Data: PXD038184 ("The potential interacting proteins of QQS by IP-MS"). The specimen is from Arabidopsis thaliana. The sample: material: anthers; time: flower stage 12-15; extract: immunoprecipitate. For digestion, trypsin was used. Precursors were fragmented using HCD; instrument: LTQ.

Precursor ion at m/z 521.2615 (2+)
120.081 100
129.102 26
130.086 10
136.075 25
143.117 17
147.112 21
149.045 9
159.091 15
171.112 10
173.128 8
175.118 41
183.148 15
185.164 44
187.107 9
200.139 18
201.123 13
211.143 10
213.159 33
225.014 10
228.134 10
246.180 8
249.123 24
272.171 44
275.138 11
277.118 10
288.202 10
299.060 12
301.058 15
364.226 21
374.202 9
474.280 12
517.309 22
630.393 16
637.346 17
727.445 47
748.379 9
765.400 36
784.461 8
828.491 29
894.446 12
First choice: FEQYWLR
Confidence in the match: 0.99
Chemical formula: C51H68N12O12; Mass error: +0.5 ppm; Share of listed intensity explained: 38%; Cleavages seen: 6 of 6; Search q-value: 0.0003; Observed mass: 1040.508 Da; Order not shown by the fragments: none
Assignments: 120.081 F immonium, 136.075 Y immonium, 159.091 W immonium, 175.118 y1, 249.123 a2, 277.118 b2, 288.202 y2, 474.280 y3, 637.346 y4, 748.379 y5-NH3, 765.400 y5, 894.446 y6